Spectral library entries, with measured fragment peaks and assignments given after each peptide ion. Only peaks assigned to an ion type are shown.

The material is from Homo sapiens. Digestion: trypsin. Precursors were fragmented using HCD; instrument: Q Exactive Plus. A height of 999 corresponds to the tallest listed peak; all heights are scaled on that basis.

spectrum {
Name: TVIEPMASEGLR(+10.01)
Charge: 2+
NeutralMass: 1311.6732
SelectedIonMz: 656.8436
159.077 <22> "int AS"
173.129 <606> "a2"
185.128 <57> "y1"
201.124 <530> "b2"
215.139 <121> "int IE-CO"
217.082 <17> "int SE"
243.134 <122> "int IE"
296.197 <18> "b3-H2O"
314.208 <120> "b3"
355.234 <64> "y3"
435.723 <244> "y8++"
443.255 <43> "b4"
484.275 <16> "y4"
571.310 <66> "y5"
642.345 <128> "y6"
773.388 <92> "y7"
852.425 <45> "y8-H2O"
870.440 <999> "y8"
981.475 <59> "y9-H2O"
999.483 <278> "y9"
1112.567 <312> "y10"
}
Conf.: 99%

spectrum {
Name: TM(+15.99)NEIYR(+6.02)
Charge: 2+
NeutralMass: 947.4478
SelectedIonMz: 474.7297
102.055 <52> "immonium E"
136.076 <205> "immonium Y"
181.139 <232> "y1"
185.092 <150> "b2-CH4SO"
249.091 <149> "b2"
299.136 <56> "b3-CH4SO"
327.174 <63> "y2-NH3"
344.202 <191> "y2"
357.178 <51> "int NEI"
442.733 <112> "prec-CH4SO++"
457.290 <249> "y3"
568.321 <59> "y4-H2O"
586.330 <200> "y4"
682.356 <47> "y5-H2O"
700.373 <999> "y5"
783.407 <118> "y6-CH4SO"
847.410 <88> "y6"
}
Conf.: 99%

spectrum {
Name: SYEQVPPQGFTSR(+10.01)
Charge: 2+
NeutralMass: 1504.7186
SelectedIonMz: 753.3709
185.127 <134> "y1"
223.108 <306> "a2"
251.103 <236> "b2"
362.135 <35> "b3-H2O"
380.146 <112> "b3"
393.199 <74> "y7-NH3++"
401.704 <58> "y7++"
450.237 <214> "y8++"
508.204 <77> "b4"
577.302 <35> "y5"
607.269 <48> "b5"
802.406 <77> "y7"
881.441 <85> "y8-H2O"
899.462 <999> "y8"
998.540 <86> "y9"
}
Conf.: 99%